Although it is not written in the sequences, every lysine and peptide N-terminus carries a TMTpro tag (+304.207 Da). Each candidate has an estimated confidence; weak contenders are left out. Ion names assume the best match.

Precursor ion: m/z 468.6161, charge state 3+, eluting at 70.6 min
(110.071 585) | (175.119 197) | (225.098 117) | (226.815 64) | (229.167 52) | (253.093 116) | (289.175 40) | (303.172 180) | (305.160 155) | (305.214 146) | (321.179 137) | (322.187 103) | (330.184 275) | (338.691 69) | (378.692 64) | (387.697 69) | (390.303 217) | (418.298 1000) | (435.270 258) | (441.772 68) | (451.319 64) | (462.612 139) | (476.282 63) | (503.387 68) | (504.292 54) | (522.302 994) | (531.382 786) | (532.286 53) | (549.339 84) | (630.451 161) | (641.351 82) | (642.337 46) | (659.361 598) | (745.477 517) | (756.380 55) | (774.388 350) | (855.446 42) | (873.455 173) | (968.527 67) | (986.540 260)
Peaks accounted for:
mz,ion
175.119,y1
322.187,y2
435.270,y3
522.302,y4
659.361,y5
330.184,y5^2
774.388,y6
387.697,y6^2
873.455,y7
986.540,y8
418.298,b1
531.382,b2
630.451,b3
745.477,b4
441.772,b5^2
305.160,y2-NH3
504.292,y4-H2O
641.351,y5-H2O
642.337,y5-NH3
321.179,y5-H2O^2
756.380,y6-H2O
378.692,y6-H2O^2
855.446,y7-H2O
968.527,y8-H2O
476.282,b6-H2O^2
390.303,a1
503.387,a2
462.612,prec-H2O^3
225.098,int(HS)
253.093,int(DH)
110.071,H immonium
305.214,cleaved tag
Matches:
- ILVDHSIFR	99%
Calculated mass: 1402.8257 Da
Error: +0.5 ppm
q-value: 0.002
Source protein: Copper-containing nitrite reductase (Bd2608, Q6MK08)
Protein's organism: Bdellovibrio bacteriovorus
Order not shown by the fragments: none

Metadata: Digest: trypsin. The peptides were measured on Orbitrap Fusion Lumos.